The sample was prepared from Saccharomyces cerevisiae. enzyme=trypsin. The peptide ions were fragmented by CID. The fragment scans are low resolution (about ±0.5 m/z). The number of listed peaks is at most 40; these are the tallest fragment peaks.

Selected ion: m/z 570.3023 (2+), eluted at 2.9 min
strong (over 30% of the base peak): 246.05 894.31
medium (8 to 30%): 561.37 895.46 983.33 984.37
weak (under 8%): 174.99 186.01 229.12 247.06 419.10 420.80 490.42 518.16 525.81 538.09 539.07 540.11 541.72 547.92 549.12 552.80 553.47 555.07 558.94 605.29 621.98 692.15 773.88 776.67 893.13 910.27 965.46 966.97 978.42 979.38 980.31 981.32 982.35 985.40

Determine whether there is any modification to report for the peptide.
Yes, the peptide bears an iTRAQ 8-plex tag on the N-terminus.

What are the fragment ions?
mz,ion
174.99,y1 +R
246.05,y2 +A
419.10,b1 +[iTRAQ8plex]-N
605.29,b3 +VS
894.31,b6 +SSD
965.46,b7 +A
229.12,y2-NH3
561.37,prec-H2O^2
895.46,b6 iso1

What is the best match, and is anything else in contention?
[iTRAQ8plex]-NVSSSDAR
Posterior probability: 99%